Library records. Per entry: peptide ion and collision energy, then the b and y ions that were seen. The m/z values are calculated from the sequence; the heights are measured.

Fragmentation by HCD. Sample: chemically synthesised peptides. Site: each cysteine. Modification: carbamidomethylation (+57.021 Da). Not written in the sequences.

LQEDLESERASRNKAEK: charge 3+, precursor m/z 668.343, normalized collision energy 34
[147.113, 39][y1] [242.150, 217][b2] [276.155, 12][y2] [347.193, 20][y3] [371.193, 20][b3] [452.254, 2][y8^2] [475.287, 8][y4] [486.219, 12][b4]
[530.305, 47][y9^2] [589.330, 13][y5] [594.826, 9][y10^2] [638.342, 88][y11^2] [702.863, 68][y12^2] [707.850, 5][b12^2] [759.405, 275][y13^2] [816.919, 228][y14^2]
[828.919, 11][b14^2] [832.464, 4][y7] [881.440, 999][y15^2] [903.501, 13][y8] [928.958, 59][b16^2] [945.469, 254][y16^2]

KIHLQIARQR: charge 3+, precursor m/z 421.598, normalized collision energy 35
[175.119, 999][y1] [242.186, 43][b2] [303.178, 34][y2] [386.233, 110][y6^2] [442.775, 332][y7^2] [511.304, 897][y8^2] [567.846, 410][y9^2] [643.400, 28][y5]
[771.458, 32][y6]

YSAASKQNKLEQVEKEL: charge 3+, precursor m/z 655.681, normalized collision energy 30
[132.102, 309][y1] [251.103, 999][b2] [261.145, 176][y2] [322.140, 310][b3] [389.239, 559][y3] [393.177, 197][b4] [480.209, 48][b5] [489.754, 107][b9^2]
[494.271, 48][y8^2] [518.282, 310][y4] [546.296, 313][b10^2] [558.319, 68][y9^2] [608.304, 53][b6] [610.817, 214][b11^2] [615.340, 90][y10^2] [617.350, 228][y5]
[674.846, 158][b12^2] [679.370, 105][y11^2] [724.381, 160][b13^2] [736.362, 77][b7] [743.417, 209][y12^2] [745.409, 249][y6] [786.933, 506][y13^2] [788.902, 367][b14^2]
[822.452, 568][y14^2] [850.405, 98][b8] [852.949, 324][b15^2] [857.970, 864][y15^2] [874.452, 340][y7] [901.486, 686][y16^2] [917.471, 173][b16^2] [978.500, 77][b9]
[987.536, 167][y8] [1091.584, 28][b10] [1115.631, 35][y9] [1220.627, 46][b11] [1229.674, 56][y10] [1348.686, 21][b12] [1357.732, 26][y11] [1447.754, 24][b13]

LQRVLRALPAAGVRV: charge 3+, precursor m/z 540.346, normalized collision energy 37
[118.086, 70][y1] [242.150, 131][b2] [274.187, 38][y2] [335.206, 325][y7^2] [373.256, 17][y3] [383.756, 445][b6^2] [398.251, 127][b3] [419.275, 159][b7^2]
[430.277, 101][y4] [475.817, 154][b8^2] [497.319, 83][b4] [501.314, 538][y5] [505.317, 49][y10^2] [524.343, 25][b9^2] [559.861, 175][b10^2] [561.859, 199][y11^2]
[572.352, 344][y6] [595.380, 120][b11^2] [610.404, 122][b5] [611.393, 263][y12^2] [623.891, 691][b12^2] [669.404, 999][y7] [673.425, 287][b13^2] [689.444, 29][y13^2]
[782.488, 75][y8] [853.525, 105][y9]

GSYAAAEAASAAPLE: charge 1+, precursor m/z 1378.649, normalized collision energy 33
[261.145, 114][y2] [308.124, 244][b3] [358.197, 999][y3] [379.161, 428][b4] [429.234, 279][y4] [450.198, 504][b5] [521.235, 680][b6] [650.278, 479][b7]
[721.315, 478][b8] [792.352, 400][b9] [879.384, 223][b10] [950.421, 135][b11]

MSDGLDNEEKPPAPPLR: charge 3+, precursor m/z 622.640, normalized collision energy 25
[175.119, 14][y1] [219.080, 164][b2] [241.658, 25][y4^2] [288.203, 6][y2] [325.703, 19][y6^2] [334.107, 52][b3] [374.229, 414][y7^2] [385.256, 8][y3]
[391.128, 27][b4] [438.277, 45][y8^2] [482.309, 113][y4] [502.798, 31][y9^2] [504.212, 27][b5] [553.346, 16][y5] [560.235, 8][b10^2] [567.319, 30][y10^2]
[608.761, 19][b11^2] [619.239, 26][b6] [624.341, 110][y11^2] [650.398, 121][y6] [681.854, 295][y12^2] [692.806, 12][b13^2] [738.396, 94][y13^2] [747.451, 292][y7]
[766.907, 307][y14^2] [824.420, 740][y15^2] [862.325, 18][b8] [867.936, 999][y16^2] [875.546, 21][y8] [991.367, 30][b9] [1004.589, 17][y9] [1119.462, 30][b10]
[1384.605, 5][b13]

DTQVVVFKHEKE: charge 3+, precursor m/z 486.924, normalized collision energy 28
[148.060, 179][y1] [217.082, 404][b2] [271.632, 49][y4^2] [276.155, 115][y2] [335.680, 32][y5^2] [345.140, 126][b3] [405.198, 63][y3] [444.209, 74][b4]
[458.748, 355][y7^2] [459.258, 180][b8^2] [508.282, 728][y8^2] [542.257, 220][y4] [557.816, 999][y9^2] [592.309, 5][b10^2] [621.846, 637][y10^2] [642.346, 16][b6]
[656.356, 21][b11^2] [670.352, 148][y5] [672.370, 53][y11^2] [817.420, 227][y6] [916.489, 188][y7] [917.509, 91][b8] [1015.557, 122][y8] [1114.625, 8][y9]

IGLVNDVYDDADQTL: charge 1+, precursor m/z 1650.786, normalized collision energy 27
[284.197, 87][b3] [361.208, 73][y3] [383.265, 99][b4] [476.235, 32][y4] [497.308, 126][b5] [612.335, 495][b6] [662.299, 59][y6] [711.404, 612][b7]
[777.326, 92][y7] [874.467, 438][b8] [940.389, 629][y8] [989.494, 666][b9] [1039.458, 175][y9] [1104.521, 705][b10] [1154.485, 63][y10] [1175.558, 397][b11]
[1268.528, 217][y11] [1290.585, 999][b12] [1367.596, 87][y12] [1418.643, 617][b13] [1480.680, 61][y13] [1519.691, 486][b14] [1537.702, 81][y14]

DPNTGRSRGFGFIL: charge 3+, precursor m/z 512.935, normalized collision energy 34
[132.102, 712][y1] [213.087, 27][b2] [245.186, 88][y2] [327.130, 7][b3] [428.178, 10][b4] [442.720, 25][b8^2] [471.231, 8][b9^2] [544.765, 9][b10^2]
[555.314, 27][y10^2] [573.276, 480][b11^2] [605.838, 42][y11^2] [646.810, 999][b12^2] [662.860, 158][y12^2] [703.352, 140][b13^2] [711.386, 31][y13^2] [1145.545, 5][b11]
[1292.613, 6][b12]

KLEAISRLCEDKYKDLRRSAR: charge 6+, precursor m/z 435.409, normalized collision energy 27
[175.119, 22][y1] [242.186, 8][b2] [245.148, 4][y4^2] [246.156, 4][y2] [253.496, 999][y6^3] [291.839, 4][y7^3] [333.188, 6][y3] [334.537, 3][y8^3]
[371.229, 44][b3] [379.741, 56][y6^2] [388.891, 38][y9^3] [431.590, 31][y10^3] [437.254, 6][y7^2] [442.266, 26][b4] [469.932, 15][y11^3] [501.302, 9][y8^2]
[536.303, 6][b9^2] [555.350, 8][b5] [566.290, 6][y13^3] [578.978, 5][b14^3] [582.833, 15][y9^2] [600.824, 5][b10^2] [617.321, 48][b15^3] [685.029, 11][y16^3]
[803.917, 4][b13^2]

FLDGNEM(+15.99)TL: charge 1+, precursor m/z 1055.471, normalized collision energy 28
[261.160, 325][b2] [380.185, 385][y3] [547.251, 573][b5] [676.294, 999][b6] [795.319, 361][y7] [823.329, 768][b7] [924.377, 464][b8]

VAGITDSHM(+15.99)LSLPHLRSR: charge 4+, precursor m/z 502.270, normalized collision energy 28
[171.113, 242][b2] [175.119, 32][y1] [228.134, 66][b3] [341.218, 12][b4] [383.228, 45][y6^2] [454.919, 28][y11^3] [483.286, 27][y8^2] [483.930, 95][y12^3]
[522.272, 71][y13^3] [539.828, 47][y9^2] [555.955, 470][y14^3] [593.649, 117][y15^3] [612.656, 999][y16^3] [636.335, 605][y17^3] [644.325, 14][b7] [681.875, 55][y11^2]
[725.391, 97][y12^2] [782.904, 91][y13^2] [833.428, 270][y14^2] [918.481, 11][y16^2]